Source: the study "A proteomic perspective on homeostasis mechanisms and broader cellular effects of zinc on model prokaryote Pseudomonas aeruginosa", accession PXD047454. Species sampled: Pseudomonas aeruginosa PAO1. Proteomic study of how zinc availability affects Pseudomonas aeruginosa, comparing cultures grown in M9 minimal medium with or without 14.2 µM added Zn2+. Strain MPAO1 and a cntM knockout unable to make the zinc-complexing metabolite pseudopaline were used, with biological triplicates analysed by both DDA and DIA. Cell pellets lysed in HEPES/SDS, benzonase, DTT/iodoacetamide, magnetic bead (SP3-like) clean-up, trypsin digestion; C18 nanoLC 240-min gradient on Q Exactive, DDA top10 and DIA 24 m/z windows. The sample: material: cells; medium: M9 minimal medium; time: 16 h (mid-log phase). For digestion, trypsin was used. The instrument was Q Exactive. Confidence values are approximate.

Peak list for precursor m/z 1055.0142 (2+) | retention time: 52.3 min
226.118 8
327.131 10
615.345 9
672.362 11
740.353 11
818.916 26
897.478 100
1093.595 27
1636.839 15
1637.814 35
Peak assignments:
615.35,y7
672.36,y8
897.48,y10
1093.60,y12
1636.84,y18
818.92,y18++
327.13,b4-H2O
226.12,int QP
Leading candidate: ADGTQPQSGSSPVPQGPAGATAK (0.60)
Precursor neutral mass: 2108.014 Da